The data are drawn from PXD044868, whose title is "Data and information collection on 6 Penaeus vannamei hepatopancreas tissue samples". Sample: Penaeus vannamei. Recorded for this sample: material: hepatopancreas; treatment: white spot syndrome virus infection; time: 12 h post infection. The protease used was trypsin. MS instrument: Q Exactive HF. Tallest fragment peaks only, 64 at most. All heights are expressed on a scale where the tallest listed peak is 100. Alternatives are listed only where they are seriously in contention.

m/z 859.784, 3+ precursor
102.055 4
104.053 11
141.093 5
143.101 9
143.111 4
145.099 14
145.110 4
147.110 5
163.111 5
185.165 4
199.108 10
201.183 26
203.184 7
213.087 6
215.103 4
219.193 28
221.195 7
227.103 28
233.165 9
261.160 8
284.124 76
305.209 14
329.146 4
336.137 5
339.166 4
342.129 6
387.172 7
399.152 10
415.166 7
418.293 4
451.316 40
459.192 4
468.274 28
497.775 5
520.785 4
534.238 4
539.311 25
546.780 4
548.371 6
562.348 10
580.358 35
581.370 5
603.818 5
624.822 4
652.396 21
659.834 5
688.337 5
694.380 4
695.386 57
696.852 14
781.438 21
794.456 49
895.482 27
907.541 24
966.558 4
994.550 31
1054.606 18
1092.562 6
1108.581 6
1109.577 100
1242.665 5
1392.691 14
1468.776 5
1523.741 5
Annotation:
y1 +K(itraq8)	451.316
y2 +E	580.358
y3 +D	695.386
y4 +V	794.456
y5 +L	907.541
y6 +F	1054.606
y8 +GM	1242.665
y10 +PE	1468.776
b1 +(itraq8)-Y	468.274
b2 +A	539.311
b3 +L	652.396
b4 +E	781.438
b5 +N	895.482
b6 +V	994.550
b7 +D	1109.577
b10 +PEG	1392.691
b11 +M	1523.741
y2-18	562.348
b7-17	1092.562
a6	966.558
int. PE-28	199.108
int. DP	213.087
int. VD	215.103
int. PE	227.103
int. FL-28	233.165
int. FL	261.160
int. PEG	284.124
int. NVD	329.146
int. GMF	336.137
int. DPE	342.129
int. DPEG	399.152
int. PEGM	415.166
immonium E	102.055
immonium M	104.053
intact tag	305.209
Candidate: (itraq8)-YALENVDPEGMFLVDEK(itraq8)
Probability correct: 99%
Calculated mass: 2576.3294 Da; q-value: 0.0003; Source protein: Neural-cadherin (C7M84_013360, A0A3R7PEK9); Organism: Penaeus vannamei; Neutral mass: 2576.330 Da; Residues the ladder does not order: P8-E9